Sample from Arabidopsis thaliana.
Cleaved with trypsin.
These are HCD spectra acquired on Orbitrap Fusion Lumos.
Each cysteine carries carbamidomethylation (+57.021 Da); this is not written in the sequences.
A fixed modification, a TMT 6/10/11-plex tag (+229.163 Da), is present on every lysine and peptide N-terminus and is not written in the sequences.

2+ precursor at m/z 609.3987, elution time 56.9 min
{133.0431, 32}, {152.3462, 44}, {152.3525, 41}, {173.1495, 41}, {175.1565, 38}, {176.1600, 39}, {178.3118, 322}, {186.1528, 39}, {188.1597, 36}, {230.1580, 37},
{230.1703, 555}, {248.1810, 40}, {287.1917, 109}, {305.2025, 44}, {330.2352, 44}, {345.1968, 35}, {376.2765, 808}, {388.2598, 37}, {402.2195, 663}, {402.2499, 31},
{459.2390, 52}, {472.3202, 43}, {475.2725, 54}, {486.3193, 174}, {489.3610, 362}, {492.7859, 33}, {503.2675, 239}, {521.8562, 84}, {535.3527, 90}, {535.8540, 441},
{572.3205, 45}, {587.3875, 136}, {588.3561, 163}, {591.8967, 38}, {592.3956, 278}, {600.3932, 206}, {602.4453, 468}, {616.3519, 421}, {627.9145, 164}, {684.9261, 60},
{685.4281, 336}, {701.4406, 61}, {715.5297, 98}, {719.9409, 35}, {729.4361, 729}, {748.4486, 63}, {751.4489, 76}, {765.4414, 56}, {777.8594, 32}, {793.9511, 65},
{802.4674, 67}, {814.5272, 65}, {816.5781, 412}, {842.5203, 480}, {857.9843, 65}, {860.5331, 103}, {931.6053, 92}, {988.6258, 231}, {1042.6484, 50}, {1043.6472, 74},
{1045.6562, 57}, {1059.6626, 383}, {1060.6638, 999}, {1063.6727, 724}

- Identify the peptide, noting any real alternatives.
  #1 GDTILIK | 99%

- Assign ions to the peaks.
  m/z 376.28: y1
m/z 489.36: y2
m/z 602.45: y3
m/z 715.53: y4
m/z 816.58: y5
m/z 931.61: y6
m/z 287.19: b1
m/z 402.22: b2
m/z 503.27: b3
m/z 616.35: b4
m/z 729.44: b5
m/z 842.52: b6
m/z 475.27: a3
m/z 588.36: a4
m/z 701.44: a5
m/z 814.53: a6
m/z 600.39: precursor-H2O^2
m/z 230.17: intact tag